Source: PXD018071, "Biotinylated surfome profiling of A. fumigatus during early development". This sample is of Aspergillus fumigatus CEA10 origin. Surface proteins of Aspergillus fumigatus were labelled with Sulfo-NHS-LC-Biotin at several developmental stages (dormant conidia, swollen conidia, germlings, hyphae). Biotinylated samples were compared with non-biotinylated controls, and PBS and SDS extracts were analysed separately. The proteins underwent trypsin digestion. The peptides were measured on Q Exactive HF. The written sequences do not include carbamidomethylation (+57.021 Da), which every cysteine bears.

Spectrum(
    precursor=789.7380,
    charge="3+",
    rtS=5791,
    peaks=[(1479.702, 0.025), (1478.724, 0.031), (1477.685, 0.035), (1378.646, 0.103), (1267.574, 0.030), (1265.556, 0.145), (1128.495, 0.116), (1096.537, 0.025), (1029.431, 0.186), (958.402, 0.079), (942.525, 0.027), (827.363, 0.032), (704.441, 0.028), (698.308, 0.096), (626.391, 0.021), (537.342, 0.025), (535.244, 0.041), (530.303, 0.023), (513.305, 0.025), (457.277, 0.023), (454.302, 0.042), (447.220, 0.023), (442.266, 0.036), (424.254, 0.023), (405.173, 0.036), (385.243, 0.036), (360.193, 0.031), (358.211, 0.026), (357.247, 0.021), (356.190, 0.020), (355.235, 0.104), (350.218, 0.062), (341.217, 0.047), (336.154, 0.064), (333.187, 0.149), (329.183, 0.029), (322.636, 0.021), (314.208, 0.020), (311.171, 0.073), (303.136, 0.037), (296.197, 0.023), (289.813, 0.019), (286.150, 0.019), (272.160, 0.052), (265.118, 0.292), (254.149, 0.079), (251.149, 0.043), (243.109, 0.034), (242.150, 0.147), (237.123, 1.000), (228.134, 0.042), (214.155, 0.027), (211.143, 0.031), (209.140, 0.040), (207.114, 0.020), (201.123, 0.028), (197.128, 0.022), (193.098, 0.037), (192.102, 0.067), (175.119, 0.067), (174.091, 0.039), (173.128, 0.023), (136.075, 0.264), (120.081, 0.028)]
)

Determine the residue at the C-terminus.
Residue: arginine (R).

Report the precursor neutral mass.
Subtract 1.00728 from the m/z and multiply the result by 3: 2366.192 Da.

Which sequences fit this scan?
* TYASLLQLVLHVAMEYSDASR (prob. 0.99)

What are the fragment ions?
- 136.075: imm(Y)
- 173.128: internal-SL-CO
- 175.119: y1
- 201.123: internal-SL
- 214.155: internal-LQ-CO
- 237.123: a2
- 242.150: internal-LQ
- 251.149: internal-LH
- 254.149: internal-ASL-H2O
- 265.118: b2
- 272.160: internal-ASL
- 296.197: internal-SLL-H2O
- 314.208: internal-SLL
- 333.187: y3
- 336.154: b3
- 341.217: internal-QLV
- 350.218: internal-VLH
- 355.235: internal-LLQ
- 385.243: internal-ASLL
- 405.173: b4-H2O
- 442.266: internal-SLLQ
- 454.302: internal-LQLV
- 535.244: y5
- 698.308: y6
- 1029.431: y9
- 1128.495: y10
- 1265.556: y11
- 1378.646: y12

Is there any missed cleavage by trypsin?
No, none.

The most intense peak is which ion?
At m/z 237.123 the ion is a2, which denotes the first 2 residues (TY), charge 1+, minus CO.

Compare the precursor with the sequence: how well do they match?
The deviation from the calculated m/z of 789.7386 is -0.8 ppm.

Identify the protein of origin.
Nephrocystin 3-like N-terminal domain-containing protein (KXV57_000471, A0A9P8N8D5), residues 125 to 145.